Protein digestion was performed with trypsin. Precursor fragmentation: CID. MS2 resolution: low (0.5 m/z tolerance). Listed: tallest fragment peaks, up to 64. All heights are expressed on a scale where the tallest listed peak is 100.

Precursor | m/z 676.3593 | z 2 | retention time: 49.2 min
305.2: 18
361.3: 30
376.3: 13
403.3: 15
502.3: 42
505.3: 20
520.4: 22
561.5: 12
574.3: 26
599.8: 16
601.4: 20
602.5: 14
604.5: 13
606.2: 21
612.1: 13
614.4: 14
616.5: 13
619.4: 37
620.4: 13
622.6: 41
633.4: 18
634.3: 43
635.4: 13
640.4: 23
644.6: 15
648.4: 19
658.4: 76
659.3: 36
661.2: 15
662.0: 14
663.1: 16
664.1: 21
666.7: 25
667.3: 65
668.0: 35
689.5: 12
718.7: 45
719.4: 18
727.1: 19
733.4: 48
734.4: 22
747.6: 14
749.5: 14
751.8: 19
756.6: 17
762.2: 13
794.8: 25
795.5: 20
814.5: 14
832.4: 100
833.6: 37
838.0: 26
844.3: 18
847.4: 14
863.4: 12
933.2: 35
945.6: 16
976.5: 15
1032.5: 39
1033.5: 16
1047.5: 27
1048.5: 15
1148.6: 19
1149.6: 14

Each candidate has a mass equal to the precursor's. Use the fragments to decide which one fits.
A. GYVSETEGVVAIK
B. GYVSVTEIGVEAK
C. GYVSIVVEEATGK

C.

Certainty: 99%
Fragment annotation: 832.4 y8+; 667.3 p-H2O++; 733.4 y7+; 634.3 y6+; 502.3 b5-H2O+; 1032.5 y10+; 833.6 y8+ isotope; 619.4 b6+; 1047.5 b10+; 734.4 y7+ isotope; 520.4 b5+; 505.3 y5+; 601.4 b6-H2O+; 1148.6 b11+; 305.2 y3+; 945.6 y9+; 1033.5 y10+ isotope; 1048.5 b10+ isotope; 976.5 b9+; 1149.6 b11+ isotope; 847.4 b8+; 814.5 y8-H2O+; 620.4 b6+ isotope; 635.4 y6+ isotope; 376.3 y4+